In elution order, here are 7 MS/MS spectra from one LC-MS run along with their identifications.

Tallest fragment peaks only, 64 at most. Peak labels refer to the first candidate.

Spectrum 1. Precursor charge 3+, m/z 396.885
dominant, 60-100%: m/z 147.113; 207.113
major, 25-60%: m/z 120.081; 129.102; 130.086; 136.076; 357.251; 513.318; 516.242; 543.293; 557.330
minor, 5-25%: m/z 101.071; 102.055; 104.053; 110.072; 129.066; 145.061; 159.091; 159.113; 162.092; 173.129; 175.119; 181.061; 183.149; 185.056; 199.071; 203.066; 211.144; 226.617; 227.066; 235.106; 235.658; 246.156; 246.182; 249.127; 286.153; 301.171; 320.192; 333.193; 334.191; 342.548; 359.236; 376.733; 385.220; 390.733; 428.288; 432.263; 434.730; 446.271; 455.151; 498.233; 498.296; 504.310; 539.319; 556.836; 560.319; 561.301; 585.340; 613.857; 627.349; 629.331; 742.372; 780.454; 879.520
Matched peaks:
mz,ion
101.071,immonium Q
102.055,a1
129.102,y1-H2O
130.086,y1-NH3
147.113,y1
159.091,immonium W
286.153,b2
333.193,y2
432.263,y3
498.233,b4-H2O
516.242,b4
543.293,y4-NH3
560.319,y4
629.331,b5
Leading candidate: ERETLQVWK
Est. probability: 0.99
Intensity explained: 31%; From protein: N-acylglucosamine 2-epimerase (Renbp, P82343); Residues whose order the peaks leave open: E1-R2, E3-T4

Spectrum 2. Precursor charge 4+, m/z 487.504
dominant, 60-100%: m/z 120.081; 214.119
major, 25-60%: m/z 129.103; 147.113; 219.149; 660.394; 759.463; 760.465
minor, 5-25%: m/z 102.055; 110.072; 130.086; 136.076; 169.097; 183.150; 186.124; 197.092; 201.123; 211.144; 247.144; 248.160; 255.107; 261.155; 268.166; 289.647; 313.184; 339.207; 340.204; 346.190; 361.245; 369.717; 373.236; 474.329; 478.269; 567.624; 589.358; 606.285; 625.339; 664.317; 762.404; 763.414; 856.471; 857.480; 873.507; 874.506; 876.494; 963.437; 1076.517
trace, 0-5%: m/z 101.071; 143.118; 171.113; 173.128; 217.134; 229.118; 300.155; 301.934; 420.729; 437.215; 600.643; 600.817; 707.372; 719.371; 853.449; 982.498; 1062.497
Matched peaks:
mz,ion
102.055,immonium E
110.072,immonium H
120.081,immonium F
129.103,y1-H2O
130.086,y1-NH3
147.113,y1
219.149,a2
247.144,b2
261.155,y2
369.717,y6^2
567.624,y14^3
600.643,y15^3
625.339,y5
853.449,y7
982.498,y8
1076.517,b9-H2O
Leading candidate: FVGNRMFIEDLHNLNK
Est. probability: 0.99
Intensity explained: 33%; From protein: Large ribosomal subunit protein mL51 (Mrpl51, Q9CPY1); Residues whose order the peaks leave open: G3-I8, H12-L14

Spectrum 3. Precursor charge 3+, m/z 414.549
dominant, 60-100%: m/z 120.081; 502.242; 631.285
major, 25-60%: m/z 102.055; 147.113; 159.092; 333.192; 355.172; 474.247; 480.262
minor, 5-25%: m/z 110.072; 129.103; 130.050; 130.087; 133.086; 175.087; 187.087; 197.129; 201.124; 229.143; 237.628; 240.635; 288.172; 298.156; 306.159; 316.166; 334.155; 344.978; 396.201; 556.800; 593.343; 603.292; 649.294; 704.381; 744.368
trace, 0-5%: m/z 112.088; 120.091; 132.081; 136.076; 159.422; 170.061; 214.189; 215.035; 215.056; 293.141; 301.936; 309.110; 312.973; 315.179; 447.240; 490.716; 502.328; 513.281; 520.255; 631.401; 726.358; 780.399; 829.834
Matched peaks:
mz,ion
102.055,a1
112.088,immonium R-NH3
120.081,immonium F
129.103,y1-H2O
130.087,y1-NH3
147.113,y1
159.092,immonium W
240.635,y3^2
306.159,FW-CO internal
315.179,y2-H2O
316.166,y2-NH3
333.192,y2
334.155,FW internal
355.172,b3-H2O
447.240,LFW internal
480.262,y3
502.242,b4-H2O
513.281,y7^2
520.255,b4
556.800,y8^2
593.343,y4
631.285,b5-H2O
649.294,b5
704.381,y5-H2O
744.368,b6-H2O
Leading candidate: ESRFELFWK
Est. probability: 0.99
Intensity explained: 73%; From protein: Myb-binding protein 1A (Mybbp1a, Q7TPV4); Residues whose order the peaks leave open: R3-F4

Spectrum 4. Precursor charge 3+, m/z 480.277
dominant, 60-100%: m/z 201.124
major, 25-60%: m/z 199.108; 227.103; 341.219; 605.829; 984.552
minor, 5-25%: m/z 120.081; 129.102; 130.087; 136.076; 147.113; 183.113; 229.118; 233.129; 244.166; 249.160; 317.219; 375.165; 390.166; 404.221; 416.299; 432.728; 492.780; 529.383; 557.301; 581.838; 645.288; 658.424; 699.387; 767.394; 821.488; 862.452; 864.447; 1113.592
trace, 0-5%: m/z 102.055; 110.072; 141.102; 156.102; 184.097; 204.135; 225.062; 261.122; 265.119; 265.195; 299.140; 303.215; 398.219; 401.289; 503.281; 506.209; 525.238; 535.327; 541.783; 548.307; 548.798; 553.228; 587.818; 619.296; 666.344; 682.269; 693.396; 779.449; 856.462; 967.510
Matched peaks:
mz,ion
120.081,immonium F
129.102,y1-H2O
130.087,y1-NH3
136.076,immonium Y
147.113,y1
249.160,a2
317.219,y3
535.327,y5
581.838,y11^2
779.449,y7
Leading candidate: YIPGTKMIFAGIK
Est. probability: 0.90
Intensity explained: 15%; Residues whose order the peaks leave open: Y1-I2, P3-K6, M7-I8, F9-A10, G11-I12

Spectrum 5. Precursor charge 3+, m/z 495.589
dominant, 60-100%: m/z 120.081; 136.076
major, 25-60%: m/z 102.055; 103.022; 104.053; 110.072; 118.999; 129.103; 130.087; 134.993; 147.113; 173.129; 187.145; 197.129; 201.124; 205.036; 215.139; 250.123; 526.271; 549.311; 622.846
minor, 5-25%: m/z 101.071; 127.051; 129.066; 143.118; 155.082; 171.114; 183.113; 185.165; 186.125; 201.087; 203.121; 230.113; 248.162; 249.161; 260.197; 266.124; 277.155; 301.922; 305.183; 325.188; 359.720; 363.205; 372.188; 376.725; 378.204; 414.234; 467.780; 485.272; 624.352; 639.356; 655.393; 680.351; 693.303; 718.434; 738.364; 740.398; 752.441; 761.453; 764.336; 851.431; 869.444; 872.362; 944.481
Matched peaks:
mz,ion
101.071,immonium Q
102.055,immonium E
104.053,immonium M
129.103,y1-H2O
130.087,y1-NH3
136.076,immonium Y
147.113,y1
187.145,a2
197.129,b2-H2O
215.139,b2
250.123,y2
325.188,b3-H2O
363.205,y3
372.188,TQAA internal
378.204,TIY internal
414.234,b4
485.272,b5
526.271,y4
639.356,y5
740.398,y6
851.431,y7-H2O
869.444,y7
Leading candidate: ITQAAMETIYLCK
Est. probability: 0.99
Intensity explained: 44%; Residues whose order the peaks leave open: I1-T2, Q3-A4

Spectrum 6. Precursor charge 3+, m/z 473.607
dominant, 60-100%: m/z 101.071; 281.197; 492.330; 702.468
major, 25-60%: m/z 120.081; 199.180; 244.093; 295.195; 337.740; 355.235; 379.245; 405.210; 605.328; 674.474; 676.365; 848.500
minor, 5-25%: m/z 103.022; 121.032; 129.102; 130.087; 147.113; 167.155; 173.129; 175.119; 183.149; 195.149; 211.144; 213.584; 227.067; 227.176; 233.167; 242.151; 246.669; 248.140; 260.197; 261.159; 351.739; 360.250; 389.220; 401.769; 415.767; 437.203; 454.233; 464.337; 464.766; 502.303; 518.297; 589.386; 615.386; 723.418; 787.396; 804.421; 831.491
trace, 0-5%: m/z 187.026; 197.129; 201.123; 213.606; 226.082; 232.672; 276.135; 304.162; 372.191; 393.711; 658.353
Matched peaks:
mz,ion
101.071,immonium Q
120.081,immonium F
175.119,y1
199.180,a2
227.176,b2
304.162,y2
355.235,b3
389.220,IQF internal
393.711,y7-H2O^2
405.210,y3
502.303,b4
518.297,y4
605.328,y5
615.386,b5
658.353,y6-H2O
676.365,y6
787.396,y7-NH3
804.421,y7
Leading candidate: LIQFLQASITER
Est. probability: 0.99
Intensity explained: 34%; From protein: PI-PLC X domain-containing protein 3 (Plcxd3, Q8BLJ3); Residues whose order the peaks leave open: none

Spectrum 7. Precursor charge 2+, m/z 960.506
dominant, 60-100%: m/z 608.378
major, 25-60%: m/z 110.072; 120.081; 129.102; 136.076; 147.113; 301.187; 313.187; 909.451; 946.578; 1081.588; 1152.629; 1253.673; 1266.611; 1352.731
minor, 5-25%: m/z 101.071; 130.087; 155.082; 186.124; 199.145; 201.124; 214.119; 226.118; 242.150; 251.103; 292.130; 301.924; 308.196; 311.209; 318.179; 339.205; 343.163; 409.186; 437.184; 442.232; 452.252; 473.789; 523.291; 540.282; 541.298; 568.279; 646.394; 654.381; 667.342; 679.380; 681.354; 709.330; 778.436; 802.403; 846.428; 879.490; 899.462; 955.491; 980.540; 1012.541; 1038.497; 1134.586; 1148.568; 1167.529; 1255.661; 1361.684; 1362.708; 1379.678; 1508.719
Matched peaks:
mz,ion
120.081,immonium F
129.102,y1-H2O
130.087,y1-NH3
136.076,immonium Y
147.113,y1
201.124,y2-NH3
292.130,b3
437.184,b4-H2O
452.252,y4
523.291,y5
540.282,a5
541.298,y11^2
568.279,b5
667.342,b6
679.380,y7
778.436,y8
879.490,y9
980.540,y10
1081.588,y11
1152.629,y12
1253.673,y13
1352.731,y14
Leading candidate: GFSYLVTATTTVGVAYAAK
Est. probability: 0.90
Intensity explained: 36%; From protein: Cytochrome b-c1 complex subunit Rieske, mitochondrial (Uqcrfs1, Q9CR68); Residues whose order the peaks leave open: G1-S3, Y4-L5, G13-V14, Y16-A18

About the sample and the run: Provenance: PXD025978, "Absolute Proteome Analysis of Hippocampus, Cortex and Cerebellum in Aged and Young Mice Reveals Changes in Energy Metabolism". Species sampled: Mus musculus. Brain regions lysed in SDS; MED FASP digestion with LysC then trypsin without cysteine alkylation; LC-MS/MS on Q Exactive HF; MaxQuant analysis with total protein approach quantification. Conditions of this sample: strain: C57BL/10J; extract: SDS lysate, MED FASP LysC and trypsin digest. Digested with trypsin. Instrument: Q Exactive HF; fragmentation: HCD.